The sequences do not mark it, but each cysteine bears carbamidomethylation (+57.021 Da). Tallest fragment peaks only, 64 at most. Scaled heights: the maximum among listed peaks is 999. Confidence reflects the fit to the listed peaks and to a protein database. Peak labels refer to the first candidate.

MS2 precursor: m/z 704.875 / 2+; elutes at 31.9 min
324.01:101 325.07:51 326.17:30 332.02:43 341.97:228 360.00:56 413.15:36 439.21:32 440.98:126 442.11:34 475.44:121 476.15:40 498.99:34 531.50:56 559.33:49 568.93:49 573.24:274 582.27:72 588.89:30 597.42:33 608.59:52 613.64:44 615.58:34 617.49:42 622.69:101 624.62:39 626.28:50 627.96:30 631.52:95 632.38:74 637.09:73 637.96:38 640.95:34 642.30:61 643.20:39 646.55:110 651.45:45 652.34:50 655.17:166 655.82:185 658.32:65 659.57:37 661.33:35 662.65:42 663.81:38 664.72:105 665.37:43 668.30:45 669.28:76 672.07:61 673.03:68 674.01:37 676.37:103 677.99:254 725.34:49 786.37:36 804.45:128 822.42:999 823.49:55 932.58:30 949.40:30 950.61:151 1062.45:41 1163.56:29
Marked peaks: {"822.42": "y(8)", "341.97": "b(3)-H2O", "950.61": "y(9)", "804.45": "y(8)-H2O", "440.98": "b(4)-H2O", "360.00": "b(3)", "823.49": "y(8) isotope", "559.33": "a(5)", "725.34": "y(7)", "668.30": "y(6)", "332.02": "a(3)", "1062.45": "b(10)", "442.11": "b(4)-H2O isotope", "597.42": "y(5)", "949.40": "b(9)", "1163.56": "b(11)"}
Suggested sequence: [+27.9949]-EDSVKPGAHLTVK [good, 90%]
Modified residues: formylation on the N-terminus
Molecular formula: C61H101N17O21
Calculated mass: 1407.7358 Da
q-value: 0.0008
Neutral mass: 1407.735 Da

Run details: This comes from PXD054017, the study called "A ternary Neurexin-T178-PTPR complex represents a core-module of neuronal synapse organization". Species in the dataset: Mus musculus and Rattus norvegicus. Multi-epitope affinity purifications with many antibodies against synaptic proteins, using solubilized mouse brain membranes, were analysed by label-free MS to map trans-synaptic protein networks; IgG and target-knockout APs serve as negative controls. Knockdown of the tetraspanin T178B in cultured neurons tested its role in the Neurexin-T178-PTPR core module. Sample conditions: material: brain membrane fraction; treatment: affinity purification with anti-GBRG2; method: Orbitrap Elite, CID top10. Digested with trypsin. The data were collected using CID fragmentation. Fragment m/z values are accurate only to about 0.5.